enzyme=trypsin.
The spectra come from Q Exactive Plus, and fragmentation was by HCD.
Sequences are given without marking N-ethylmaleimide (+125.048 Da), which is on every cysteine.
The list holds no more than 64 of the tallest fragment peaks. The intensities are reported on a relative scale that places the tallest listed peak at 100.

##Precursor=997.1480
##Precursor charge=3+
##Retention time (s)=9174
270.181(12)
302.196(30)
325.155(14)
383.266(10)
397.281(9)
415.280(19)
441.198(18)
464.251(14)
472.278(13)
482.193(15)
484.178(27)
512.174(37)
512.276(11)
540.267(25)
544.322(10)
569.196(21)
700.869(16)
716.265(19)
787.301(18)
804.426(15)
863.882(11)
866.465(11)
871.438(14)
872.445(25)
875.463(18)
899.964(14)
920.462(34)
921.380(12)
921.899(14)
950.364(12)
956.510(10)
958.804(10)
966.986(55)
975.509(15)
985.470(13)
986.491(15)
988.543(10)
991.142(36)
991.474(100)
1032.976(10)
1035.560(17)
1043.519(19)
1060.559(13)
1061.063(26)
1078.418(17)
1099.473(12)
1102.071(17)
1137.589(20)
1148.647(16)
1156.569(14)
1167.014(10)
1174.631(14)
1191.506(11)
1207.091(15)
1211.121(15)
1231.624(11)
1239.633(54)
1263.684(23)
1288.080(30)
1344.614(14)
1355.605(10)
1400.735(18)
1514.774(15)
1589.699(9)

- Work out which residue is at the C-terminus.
  Lysine [K].

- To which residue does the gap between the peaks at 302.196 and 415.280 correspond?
  Between the peaks lies a gap of 113.084, matching leucine or isoleucine (L/I), for which the residue mass is 113.084.

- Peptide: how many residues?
  It contains 26 residues.

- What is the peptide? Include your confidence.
  DDSGHGFAYQLGNLNHDINTYLELFK[+8.0142] (high)

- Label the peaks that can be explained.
  y2 302.20 | y3 415.28 | y4 544.32 | y8 1035.56 | y9 1148.65 | y11 1400.74 | y11^2 700.87 | y12 1514.77 | y15^2 899.96 | y16^2 956.51 | y18^2 1102.07 | y19^2 1137.59 | y20^2 1211.12 | y21^2 1239.63 | y24^3 920.46 | y25^3 958.80 | b5 512.17 | b6 569.20 | b7 716.27 | b8 787.30 | b9 950.36 | b10 1078.42 | b11 1191.51 | b15 1589.70 | b16^2 863.88 | b21^2 1167.01 | b23^2 1288.08 | b24^2 1344.61 | a5 484.18 | p-18^3 991.14 | p-17^3 991.47